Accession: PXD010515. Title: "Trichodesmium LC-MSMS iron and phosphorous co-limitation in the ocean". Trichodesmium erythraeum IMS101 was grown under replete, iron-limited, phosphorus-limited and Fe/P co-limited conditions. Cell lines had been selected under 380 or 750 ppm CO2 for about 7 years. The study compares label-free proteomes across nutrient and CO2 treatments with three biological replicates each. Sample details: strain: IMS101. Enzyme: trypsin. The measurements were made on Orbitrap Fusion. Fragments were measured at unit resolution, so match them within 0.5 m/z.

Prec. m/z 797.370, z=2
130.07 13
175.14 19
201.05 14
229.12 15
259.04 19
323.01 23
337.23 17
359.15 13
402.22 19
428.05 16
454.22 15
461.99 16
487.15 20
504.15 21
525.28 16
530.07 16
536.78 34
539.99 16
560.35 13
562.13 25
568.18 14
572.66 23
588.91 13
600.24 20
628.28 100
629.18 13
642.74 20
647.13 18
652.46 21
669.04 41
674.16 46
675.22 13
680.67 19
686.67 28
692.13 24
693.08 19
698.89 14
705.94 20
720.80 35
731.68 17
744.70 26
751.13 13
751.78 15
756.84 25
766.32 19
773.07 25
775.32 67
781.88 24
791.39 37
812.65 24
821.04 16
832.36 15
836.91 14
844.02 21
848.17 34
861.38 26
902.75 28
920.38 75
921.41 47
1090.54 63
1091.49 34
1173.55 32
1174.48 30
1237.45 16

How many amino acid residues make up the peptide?
It contains 13 residues.

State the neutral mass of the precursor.
In daltons, 1592.725, from (m/z − 1.00728) × 2.

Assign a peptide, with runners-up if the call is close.
NNQM[Oxidation]GIEYPEINR, 0.99

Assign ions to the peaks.
y1+ = 175.14; a2+ = 201.05; b2+ = 229.12; y3+ = 402.22; b4-NH3+ = 487.15; b4+ = 504.15; y5+ = 628.28; y5+ M+1 = 629.18; b6+ = 674.16; b6+ M+1 = 675.22; y6+ = 791.39; y7+ = 920.38; y7+ M+1 = 921.41; y9+ = 1090.54; y9+ M+1 = 1091.49; y10+ = 1237.45

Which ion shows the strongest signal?
m/z 628.28 is due to y5+, that is, the last 5 residues (PEINR), charge 1+.

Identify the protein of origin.
Methyltransferase type 11 (Tery_3753, Q10Y69), residues 1184 to 1196.

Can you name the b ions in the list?
b2, b4 and b6.

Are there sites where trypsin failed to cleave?
The peptide contains none.